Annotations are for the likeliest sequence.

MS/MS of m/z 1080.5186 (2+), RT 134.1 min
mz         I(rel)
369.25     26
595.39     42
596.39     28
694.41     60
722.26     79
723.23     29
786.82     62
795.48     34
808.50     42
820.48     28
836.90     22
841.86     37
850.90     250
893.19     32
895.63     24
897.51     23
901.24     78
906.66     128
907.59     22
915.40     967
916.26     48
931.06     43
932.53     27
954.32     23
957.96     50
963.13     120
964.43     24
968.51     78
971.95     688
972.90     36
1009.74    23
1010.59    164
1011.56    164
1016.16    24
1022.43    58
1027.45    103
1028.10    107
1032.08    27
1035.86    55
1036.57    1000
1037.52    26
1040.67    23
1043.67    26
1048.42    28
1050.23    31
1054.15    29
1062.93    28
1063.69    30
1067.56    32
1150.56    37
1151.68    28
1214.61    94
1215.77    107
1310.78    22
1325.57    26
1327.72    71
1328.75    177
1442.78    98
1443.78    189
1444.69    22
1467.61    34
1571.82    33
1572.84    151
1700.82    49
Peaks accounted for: 1150.56 (y10); 595.39 (b3); 694.41 (b4); 808.50 (b5); 895.63 (b6); 1010.59 (b7); 1067.56 (b8); 1214.61 (b9); 1327.72 (b10); 1442.78 (b11); 1571.82 (b12); 850.90 (b13^2); 915.40 (b14^2); 971.95 (b15^2); 1310.78 (b10-NH3); 1151.68 (y10 iso1)
Candidate: [TMT6plex]-LHDVNSDGFLDEQELEA
Assignment confidence: 99%
Molecular formula: C90[13C]4H143N22[15N]O35 | Matched intensity: 42% | Bond coverage: 13 of 16 | From protein: Nucleobindin-2 (NUCB2, P80303) | Taxon: Homo sapiens | Neutral mass: 2159.023 Da | Specificity: one end was not made by the enzyme | Residues the ladder does not order: L1-D3, E16-A17

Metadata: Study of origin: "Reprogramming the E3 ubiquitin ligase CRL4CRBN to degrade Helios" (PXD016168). The sample was prepared from Homo sapiens. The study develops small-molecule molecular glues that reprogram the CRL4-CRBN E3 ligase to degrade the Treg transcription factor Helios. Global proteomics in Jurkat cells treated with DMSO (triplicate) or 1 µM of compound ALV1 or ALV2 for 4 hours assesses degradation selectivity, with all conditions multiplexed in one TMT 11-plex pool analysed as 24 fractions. Sample conditions: run type: fraction series; strain: Jurkat; material: cells; health: T-cell acute lymphoblastic leukemia cell line; time: 4 hours; tmt channels: vehicle (DMSO) x3, ALV1 1 µM, ALV2 1 µM; fraction: 14. Protease used: trypsin. Peptides were fragmented with CID and the spectra were recorded on Orbitrap Fusion Lumos. Fragment tolerance: 0.5 m/z.